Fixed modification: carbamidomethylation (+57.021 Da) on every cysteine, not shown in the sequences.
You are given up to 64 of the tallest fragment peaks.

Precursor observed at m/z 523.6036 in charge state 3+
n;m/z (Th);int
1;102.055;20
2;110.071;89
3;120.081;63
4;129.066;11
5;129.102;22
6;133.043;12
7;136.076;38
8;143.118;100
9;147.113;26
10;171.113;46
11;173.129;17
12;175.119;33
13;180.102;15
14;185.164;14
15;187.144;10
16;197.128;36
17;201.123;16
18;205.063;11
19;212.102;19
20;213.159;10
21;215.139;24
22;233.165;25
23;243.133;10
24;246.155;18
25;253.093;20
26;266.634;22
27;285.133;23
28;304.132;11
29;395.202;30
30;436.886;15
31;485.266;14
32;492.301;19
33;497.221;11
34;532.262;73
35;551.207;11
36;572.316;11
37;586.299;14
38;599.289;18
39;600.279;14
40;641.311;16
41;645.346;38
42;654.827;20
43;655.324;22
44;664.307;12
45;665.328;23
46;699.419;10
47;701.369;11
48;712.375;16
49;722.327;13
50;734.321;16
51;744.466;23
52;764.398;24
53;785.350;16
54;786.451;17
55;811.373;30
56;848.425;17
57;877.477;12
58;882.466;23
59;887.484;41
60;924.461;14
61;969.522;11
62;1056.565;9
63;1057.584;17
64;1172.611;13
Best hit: LFHDSPNILHYGR (prob. 99%)
Formula: C72H105N21O19; Bonds covered: 9 of 12; Measured neutral mass: 1567.789 Da; Residues whose order the peaks leave open: L1-F2, P6-N7, Y11-G12
Marked peaks: {"imm H": 110.071, "imm F": 120.081, "imm Y": 136.076, "y1": 175.119, "a2": 233.165, "y4(2+)": 266.634, "y3": 395.202, "y11(3+)": 436.886, "y8(2+)": 485.266, "y4": 532.262, "y10(2+)": 586.299, "b5": 600.279, "y5": 645.346, "y11(2+)": 654.827, "y11(2+) iso1": 655.324, "b7": 811.373, "b8": 924.461, "y8": 969.522, "y9": 1056.565}

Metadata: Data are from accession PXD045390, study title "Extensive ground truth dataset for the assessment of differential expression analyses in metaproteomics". The sample was digested using trypsin. Acquisition: HCD on Orbitrap Exploris 480.